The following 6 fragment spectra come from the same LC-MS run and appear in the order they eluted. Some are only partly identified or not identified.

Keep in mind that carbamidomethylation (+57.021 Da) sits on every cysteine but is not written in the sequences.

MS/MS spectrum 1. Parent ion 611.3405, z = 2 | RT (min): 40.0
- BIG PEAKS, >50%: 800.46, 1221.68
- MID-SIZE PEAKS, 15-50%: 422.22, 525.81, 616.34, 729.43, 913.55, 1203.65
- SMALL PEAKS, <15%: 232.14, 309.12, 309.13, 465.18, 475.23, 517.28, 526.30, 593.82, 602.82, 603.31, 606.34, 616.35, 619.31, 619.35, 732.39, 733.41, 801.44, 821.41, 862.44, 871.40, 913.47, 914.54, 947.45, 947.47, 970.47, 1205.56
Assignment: GNHIALVK(+27.99)EGR, 90%
Elemental formula: C52H88N18O16
Labelled peaks: y2 = 232.14 | y4 = 517.28 | y5 = 616.34 | y6 = 729.43 | y7 = 800.46 | y8 = 913.55 | y9^2 = 525.81 | b3 = 309.13 | b4 = 422.22 | b6 = 606.34 | precursor-NH3^2 = 602.82 | precursor = 1221.68

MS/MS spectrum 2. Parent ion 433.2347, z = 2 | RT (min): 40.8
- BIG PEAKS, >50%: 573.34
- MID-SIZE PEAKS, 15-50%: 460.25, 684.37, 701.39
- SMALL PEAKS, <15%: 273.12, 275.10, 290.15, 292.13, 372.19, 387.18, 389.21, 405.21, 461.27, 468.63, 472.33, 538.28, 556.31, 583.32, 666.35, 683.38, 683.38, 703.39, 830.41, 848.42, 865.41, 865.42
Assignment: YQLAVDR as its M+1 isotope, 99%
Elemental formula: C38H61N11O12
Labelled peaks: y2 = 290.15 | y3 = 389.21 | y4 = 460.25 | y5 = 573.34 | y6 = 701.39 | b2 = 292.13 | b3 = 405.21 | y2-NH3 = 273.12 | y3-NH3 = 372.19 | y5-NH3 = 556.31 | y6-H2O = 683.38 | y6-NH3 = 684.37 | b2-NH3 = 275.10

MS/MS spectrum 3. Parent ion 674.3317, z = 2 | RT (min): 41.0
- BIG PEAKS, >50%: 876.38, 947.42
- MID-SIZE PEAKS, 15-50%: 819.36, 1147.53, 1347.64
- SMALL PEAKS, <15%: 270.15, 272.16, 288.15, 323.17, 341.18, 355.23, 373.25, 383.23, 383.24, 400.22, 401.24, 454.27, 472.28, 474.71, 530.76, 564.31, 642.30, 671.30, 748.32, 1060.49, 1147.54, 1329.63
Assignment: SLSIAGAN(-17.03)GSSASSR, 35%
Labelled peaks: y8 = 748.32 | y9 = 819.36 | y10 = 876.38 | y11 = 947.42 | y12 = 1060.49 | y12^2 = 530.76 | y13 = 1147.53 | b3 = 288.15 | b4 = 401.24 | b5 = 472.28 | b3-H2O = 270.15 | b4-H2O = 383.23 | b5-H2O = 454.27 | int. SIA = 272.16

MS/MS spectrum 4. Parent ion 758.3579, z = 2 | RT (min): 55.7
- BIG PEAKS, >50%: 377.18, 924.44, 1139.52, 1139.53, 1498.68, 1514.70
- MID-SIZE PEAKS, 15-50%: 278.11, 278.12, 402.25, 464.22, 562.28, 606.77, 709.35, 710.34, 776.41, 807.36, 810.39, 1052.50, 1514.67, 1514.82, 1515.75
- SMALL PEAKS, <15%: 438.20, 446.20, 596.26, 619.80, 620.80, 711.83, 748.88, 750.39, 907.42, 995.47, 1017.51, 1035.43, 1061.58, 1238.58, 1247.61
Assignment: SW(+3.99)VSGANTFCVQR, 90%
Elemental formula: C64H98N20O21S
Labelled peaks: y3 = 402.25 | y4 = 562.28 | y5 = 709.35 | y6 = 810.39 | y7 = 924.44 | y8 = 995.47 | y9 = 1052.50 | y10 = 1139.53 | y11 = 1238.58 | y11^2 = 619.80 | b2 = 278.12 | b3 = 377.18 | b4 = 464.22 | b8 = 807.36 | y7-NH3 = 907.42 | b4-H2O = 446.20

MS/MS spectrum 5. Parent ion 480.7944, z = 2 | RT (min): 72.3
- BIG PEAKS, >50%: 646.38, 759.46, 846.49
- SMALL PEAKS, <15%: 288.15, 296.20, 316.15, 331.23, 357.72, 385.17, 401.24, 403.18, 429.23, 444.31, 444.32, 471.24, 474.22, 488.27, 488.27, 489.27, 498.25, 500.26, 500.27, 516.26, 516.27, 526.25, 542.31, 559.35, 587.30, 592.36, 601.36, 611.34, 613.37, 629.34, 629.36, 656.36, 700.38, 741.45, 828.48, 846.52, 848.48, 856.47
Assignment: LSLSDIIAK as its M+1 isotope, 99%
Elemental formula: C43H78N10O14
Labelled peaks: y3 = 331.23 | y4 = 444.32 | y5 = 559.35 | y6 = 646.38 | y7 = 759.46 | y8 = 846.49 | b4 = 401.24 | b5 = 516.26 | y5-NH3 = 542.31 | y7-H2O = 741.45 | y8-H2O = 828.48 | b3-H2O = 296.20 | b5-H2O = 498.25 | b6-H2O = 611.34 | a5 = 488.27 | int. LSD = 316.15 | int. SLSD = 403.18

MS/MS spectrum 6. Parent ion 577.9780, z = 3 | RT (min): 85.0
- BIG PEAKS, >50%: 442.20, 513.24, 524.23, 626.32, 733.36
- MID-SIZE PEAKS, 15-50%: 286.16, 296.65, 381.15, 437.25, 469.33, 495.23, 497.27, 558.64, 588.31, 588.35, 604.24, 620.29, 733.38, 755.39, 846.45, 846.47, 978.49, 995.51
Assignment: QDHAAPLIFIIAGTGAH, 99%
Elemental formula: C79H122N22O22
Labelled peaks: y5 = 442.20 | y6 = 513.24 | y7 = 626.32 | b3 = 381.15 | b6 = 620.29 | b7 = 733.36 | b8 = 846.45 | b9^2 = 497.27 | y6-H2O = 495.23

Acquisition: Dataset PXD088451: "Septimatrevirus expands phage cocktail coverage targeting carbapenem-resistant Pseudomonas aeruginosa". The digestion used trypsin. For these measurements the instrument was timsTOF HT.